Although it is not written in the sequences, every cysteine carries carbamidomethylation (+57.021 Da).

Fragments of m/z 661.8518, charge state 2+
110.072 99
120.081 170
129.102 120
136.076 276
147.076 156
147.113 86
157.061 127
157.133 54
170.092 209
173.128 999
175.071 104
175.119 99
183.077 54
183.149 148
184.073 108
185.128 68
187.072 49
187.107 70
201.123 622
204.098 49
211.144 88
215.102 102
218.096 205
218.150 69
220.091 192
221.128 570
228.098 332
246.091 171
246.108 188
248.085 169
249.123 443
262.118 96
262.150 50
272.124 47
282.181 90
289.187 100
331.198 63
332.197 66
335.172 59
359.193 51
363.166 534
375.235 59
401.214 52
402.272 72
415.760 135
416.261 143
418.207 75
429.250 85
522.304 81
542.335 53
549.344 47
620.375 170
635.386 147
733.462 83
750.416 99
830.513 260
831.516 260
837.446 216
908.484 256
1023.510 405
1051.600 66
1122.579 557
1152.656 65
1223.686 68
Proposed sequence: TVVDASDLFLSR
Confidence: confident
Lower-ranked matches: none close
Chemical formula: C58H95N15O20 | Monoisotopic mass: 1321.6878 Da | Error: +1.0 ppm | Intensity explained: 36% | Species: Phaffia rhodozyma | Termini: one end was not made by the enzyme
Interpreted peaks:
173.128: a2
201.123: b2
1122.579: y10
1023.510: y9
908.484: y8
837.446: y7
120.081: imm. F
635.386: y5
750.416: y6
175.119: y1
282.181: b3-H2O
522.304: y4
375.235: y3
262.150: y2

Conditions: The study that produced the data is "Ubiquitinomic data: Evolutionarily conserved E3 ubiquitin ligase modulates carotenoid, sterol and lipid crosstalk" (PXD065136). Species of origin: Phaffia rhodozyma. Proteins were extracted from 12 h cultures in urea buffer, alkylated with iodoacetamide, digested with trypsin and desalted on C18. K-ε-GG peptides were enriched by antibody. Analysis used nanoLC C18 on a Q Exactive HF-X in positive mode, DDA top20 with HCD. Sample conditions: strain: CBS 6938; material: cells; time: 12 h culture; extract: K-ε-GG ubiquitin remnant peptide enrichment. Proteins were cut into peptides with trypsin. The instrument was Q Exactive HF-X, and the fragmentation method was HCD.